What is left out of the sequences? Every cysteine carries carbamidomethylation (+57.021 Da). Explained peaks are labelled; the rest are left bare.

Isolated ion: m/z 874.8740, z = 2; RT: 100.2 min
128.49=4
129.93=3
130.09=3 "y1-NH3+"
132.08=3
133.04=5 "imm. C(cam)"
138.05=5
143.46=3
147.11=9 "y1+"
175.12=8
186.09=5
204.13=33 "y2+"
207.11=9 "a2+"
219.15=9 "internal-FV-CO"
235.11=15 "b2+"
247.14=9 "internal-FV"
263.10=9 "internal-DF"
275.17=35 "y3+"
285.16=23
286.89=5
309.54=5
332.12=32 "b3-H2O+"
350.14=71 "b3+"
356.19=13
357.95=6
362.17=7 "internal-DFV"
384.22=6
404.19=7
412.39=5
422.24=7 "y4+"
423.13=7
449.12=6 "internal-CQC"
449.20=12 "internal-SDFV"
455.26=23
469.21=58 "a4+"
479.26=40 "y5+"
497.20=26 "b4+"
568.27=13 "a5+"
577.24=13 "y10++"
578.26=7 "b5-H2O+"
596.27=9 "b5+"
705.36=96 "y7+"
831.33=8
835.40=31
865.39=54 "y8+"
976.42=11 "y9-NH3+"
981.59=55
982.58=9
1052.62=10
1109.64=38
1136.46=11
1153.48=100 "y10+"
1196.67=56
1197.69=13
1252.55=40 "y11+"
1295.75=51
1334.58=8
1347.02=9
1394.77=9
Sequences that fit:
1. FSDFVCQCPEGFAGK (firm)
PTMs: only the fixed ones
Molecular formula: C77H109N19O24S2
Explained intensity: 63%
From protein: Tissue-type plasminogen activator (PLAT, P00750)
Residues: 103-117
Organism: Homo sapiens
Observed mass: 1747.733 Da

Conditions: The sample under study is from Homo sapiens. The sample: strain: OVCAR433; material: exosomes from cell culture; health: epithelial ovarian cancer; method: Q Exactive LC-MS/MS. The spectra were recorded with HCD fragmentation.